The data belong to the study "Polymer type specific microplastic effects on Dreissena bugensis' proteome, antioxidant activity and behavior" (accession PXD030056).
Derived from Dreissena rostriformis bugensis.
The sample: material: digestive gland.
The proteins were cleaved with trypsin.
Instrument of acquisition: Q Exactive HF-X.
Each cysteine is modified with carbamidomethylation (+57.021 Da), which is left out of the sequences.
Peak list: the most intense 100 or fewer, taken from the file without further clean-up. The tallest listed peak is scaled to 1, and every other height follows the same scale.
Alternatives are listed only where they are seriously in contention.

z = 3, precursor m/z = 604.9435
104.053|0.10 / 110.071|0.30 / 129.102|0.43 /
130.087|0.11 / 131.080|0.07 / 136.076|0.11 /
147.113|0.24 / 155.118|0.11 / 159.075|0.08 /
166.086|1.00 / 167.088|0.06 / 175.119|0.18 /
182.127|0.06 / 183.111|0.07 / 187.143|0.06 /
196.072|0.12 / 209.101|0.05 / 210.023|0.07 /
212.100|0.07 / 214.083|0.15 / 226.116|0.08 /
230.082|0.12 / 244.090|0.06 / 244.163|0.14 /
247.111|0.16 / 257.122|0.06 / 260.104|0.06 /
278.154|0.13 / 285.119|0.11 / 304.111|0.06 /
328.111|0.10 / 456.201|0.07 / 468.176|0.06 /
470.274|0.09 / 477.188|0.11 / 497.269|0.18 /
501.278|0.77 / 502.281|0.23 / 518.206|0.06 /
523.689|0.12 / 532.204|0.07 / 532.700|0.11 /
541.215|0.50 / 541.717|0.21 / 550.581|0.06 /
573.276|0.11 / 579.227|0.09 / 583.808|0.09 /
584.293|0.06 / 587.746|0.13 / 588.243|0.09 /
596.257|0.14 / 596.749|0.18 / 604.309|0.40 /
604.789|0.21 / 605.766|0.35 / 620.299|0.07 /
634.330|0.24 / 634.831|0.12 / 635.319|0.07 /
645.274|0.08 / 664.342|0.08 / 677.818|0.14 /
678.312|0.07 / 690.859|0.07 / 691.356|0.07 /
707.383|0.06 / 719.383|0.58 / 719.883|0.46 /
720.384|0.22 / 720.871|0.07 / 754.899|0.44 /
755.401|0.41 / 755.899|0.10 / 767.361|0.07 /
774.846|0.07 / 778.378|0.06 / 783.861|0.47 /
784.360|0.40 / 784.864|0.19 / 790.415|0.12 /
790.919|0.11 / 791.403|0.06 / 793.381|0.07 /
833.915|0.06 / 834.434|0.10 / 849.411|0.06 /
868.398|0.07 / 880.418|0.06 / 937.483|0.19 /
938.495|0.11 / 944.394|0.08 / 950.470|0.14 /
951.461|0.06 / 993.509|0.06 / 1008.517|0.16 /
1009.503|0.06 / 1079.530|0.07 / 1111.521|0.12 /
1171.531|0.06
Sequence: VM[Oxidation]PDDKCEDKTSLMK (very likely)
Formula: C73H125N19O28S3
Monoisotopic mass: 1811.8104 Da
Mass error: -0.9 ppm
Cleavages seen: 6 of 14
Protein match: Papilin (DPMN_086694, A0A9D4KST2)
Residues: 172-186
Precursor neutral mass: 1811.809 Da
Order not shown by the fragments: V1-M2, P3-D4, C7-L13
Fragment annotation: 104.053 = imm. M, 129.102 = y1-H2O, 130.087 = y1-NH3, 147.113 = y1, 183.111 = b2-CH4SO, 247.111 = b2, 278.154 = y2, 620.299 = y10²⁺, 677.818 = y11²⁺, 774.846 = y13-H2O²⁺, 783.861 = y13²⁺, 784.360 = y13²⁺ isotope, 784.864 = y13²⁺ 2nd isotope, 1111.521 = y9